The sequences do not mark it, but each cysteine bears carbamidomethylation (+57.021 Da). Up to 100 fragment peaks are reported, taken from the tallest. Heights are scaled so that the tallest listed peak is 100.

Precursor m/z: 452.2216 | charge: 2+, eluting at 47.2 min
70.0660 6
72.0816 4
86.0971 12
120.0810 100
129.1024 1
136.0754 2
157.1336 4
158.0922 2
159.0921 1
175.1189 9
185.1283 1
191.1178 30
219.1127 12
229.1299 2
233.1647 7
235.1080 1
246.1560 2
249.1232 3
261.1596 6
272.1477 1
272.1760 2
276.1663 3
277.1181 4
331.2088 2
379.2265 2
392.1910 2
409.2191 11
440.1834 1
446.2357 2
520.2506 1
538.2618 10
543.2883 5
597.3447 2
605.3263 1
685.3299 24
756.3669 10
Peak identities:
175.12: y1 +R
246.16: y2 +A
409.22: y3 +Y
538.26: y4 +E
685.33: y5 +F
756.37: y6 +A
219.11: b2 +FA
158.09: y1-NH3
229.13: y2-NH3
392.19: y3-NH3
520.25: y4-H2O
191.12: a2
235.11: YA internal
249.12: FE-CO internal
277.12: FE internal
440.18: FEY internal
120.08: Imm-F
136.08: Imm-Y
First choice: FAFEYAR
Posterior probability: 99%
Mods: none; Formula: C44H58N10O11; Monoisotopic mass: 902.4287 Da; Mass error: -0.0 ppm; Explained intensity: 78%; Cleavages seen: 6 of 6; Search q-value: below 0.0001; Protein match: Isocitrate dehydrogenase, NAD-dependent (MXAN_6337, Q1CYR1); Position in protein: 155-161; Organism: Myxococcus xanthus; Precursor neutral mass: 902.429 Da

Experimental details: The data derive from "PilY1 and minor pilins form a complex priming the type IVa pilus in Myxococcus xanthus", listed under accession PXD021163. This one is from Myxococcus xanthus DK 1622. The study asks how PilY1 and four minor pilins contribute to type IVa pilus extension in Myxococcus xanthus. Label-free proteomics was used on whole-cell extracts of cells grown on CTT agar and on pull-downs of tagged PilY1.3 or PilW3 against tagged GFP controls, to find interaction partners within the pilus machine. The sample: strain: DK1622 derivative. Proteins were digested with trypsin. The instrument was Q Exactive.